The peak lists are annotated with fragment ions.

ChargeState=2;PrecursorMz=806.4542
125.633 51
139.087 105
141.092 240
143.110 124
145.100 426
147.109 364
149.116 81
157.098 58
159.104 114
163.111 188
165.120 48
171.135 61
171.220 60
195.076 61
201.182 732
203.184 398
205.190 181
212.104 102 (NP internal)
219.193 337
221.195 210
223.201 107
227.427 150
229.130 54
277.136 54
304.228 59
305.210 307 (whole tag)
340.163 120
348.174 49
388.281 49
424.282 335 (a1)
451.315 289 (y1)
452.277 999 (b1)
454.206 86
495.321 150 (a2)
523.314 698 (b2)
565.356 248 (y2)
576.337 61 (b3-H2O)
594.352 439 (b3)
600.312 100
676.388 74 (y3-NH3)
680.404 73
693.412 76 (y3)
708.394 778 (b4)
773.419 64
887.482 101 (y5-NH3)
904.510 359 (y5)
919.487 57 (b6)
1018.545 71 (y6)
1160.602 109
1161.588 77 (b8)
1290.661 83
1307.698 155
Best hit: [+304.2054]-FAANPNQNK[+304.2054]
How sure: secure
PTMs: an iTRAQ 8-plex tag on the N-terminus and an iTRAQ 8-plex tag on K9; Formula: C57[13C]14H114N20[15N]2O20; Mass error: -3.2 ppm; Intensity explained: 50%; Bond coverage: 7 of 8; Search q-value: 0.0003; Measured neutral mass: 1610.894 Da; Residues whose order the peaks leave open: P5-N6

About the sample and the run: This sample is of Capra hircus origin. For digestion, trypsin was used. These spectra were measured on Q Exactive HF.